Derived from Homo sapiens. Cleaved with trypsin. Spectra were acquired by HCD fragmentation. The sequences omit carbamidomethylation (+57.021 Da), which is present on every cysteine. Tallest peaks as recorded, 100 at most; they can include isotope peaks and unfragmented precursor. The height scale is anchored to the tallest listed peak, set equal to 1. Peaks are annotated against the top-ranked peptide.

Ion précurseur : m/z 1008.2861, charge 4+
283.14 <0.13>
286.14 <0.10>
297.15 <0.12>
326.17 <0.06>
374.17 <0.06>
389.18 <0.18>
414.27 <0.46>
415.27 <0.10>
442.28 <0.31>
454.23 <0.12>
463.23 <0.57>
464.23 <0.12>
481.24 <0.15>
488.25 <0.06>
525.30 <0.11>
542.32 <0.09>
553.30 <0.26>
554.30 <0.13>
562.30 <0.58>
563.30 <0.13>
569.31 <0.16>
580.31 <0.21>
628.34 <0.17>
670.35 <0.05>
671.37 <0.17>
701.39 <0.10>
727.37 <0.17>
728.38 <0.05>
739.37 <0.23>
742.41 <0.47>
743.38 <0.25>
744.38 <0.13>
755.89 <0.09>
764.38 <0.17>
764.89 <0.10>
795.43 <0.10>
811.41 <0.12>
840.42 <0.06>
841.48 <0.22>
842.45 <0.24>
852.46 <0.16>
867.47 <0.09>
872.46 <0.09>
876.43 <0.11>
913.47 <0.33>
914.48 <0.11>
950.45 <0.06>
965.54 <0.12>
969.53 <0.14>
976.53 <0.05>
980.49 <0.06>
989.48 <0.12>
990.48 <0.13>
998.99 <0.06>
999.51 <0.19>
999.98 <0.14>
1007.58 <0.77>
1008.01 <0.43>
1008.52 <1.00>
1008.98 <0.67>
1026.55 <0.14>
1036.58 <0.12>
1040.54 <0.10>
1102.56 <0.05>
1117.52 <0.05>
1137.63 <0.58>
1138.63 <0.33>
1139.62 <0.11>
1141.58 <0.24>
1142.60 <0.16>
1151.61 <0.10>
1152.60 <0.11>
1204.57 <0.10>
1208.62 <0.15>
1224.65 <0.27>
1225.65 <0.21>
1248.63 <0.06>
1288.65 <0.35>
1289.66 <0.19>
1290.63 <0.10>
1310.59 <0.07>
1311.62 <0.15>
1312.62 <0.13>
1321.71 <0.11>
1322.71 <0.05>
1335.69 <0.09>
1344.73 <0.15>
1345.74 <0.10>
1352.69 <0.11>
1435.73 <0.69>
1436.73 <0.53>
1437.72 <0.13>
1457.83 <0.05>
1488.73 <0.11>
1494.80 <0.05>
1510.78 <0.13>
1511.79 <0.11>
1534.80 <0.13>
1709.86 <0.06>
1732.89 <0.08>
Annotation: y4 at 414.27 | y5 +Q at 542.32 | y6 +E at 671.37 | y7 +A at 742.41 | y8 +V at 841.48 | y9 +Q at 969.53 | y11 +PA at 1137.63 | y11++ at 569.31 | y12 +S at 1224.65 | y13 +Q at 1352.69 | y14++ +T at 727.37 | y15 +G at 1510.78 | y15++ at 755.89 | y17 +AQ at 1709.86 | b3 +GEV at 286.14 | b5 +PA at 454.23 | b6 +V at 553.30 | b7 +W at 739.37 | b8 +L at 852.46 | b9 +L at 965.54 | b11 +DA at 1151.61 | b12 +G at 1208.62 | b13 +I at 1321.71 | y5-NH3 at 525.30 | y13-NH3 at 1335.69 | y14-H2O at 1435.73 | y16-NH3++ at 811.41 | int. PAQ at 297.15 | int. EVP at 326.17 | int. GTQS at 374.17 | y4 isotope at 415.27 | b6 isotope at 554.30 | y11 isotope at 1138.63 | b11 isotope at 1152.60 | y12 isotope at 1225.65 | b13 isotope at 1322.71 | y14-H2O isotope at 1436.73 | y14-H2O 2nd isotope at 1437.72 | y15 isotope at 1511.79
Rank 1: GEVPAVWLLDAGIITQETLEALAQGTQSPAQVAEQPAVK via the M+1 peak
Assignment confidence: very likely, 90%
Elemental formula: C179H290N46O59 | Organism: Homo sapiens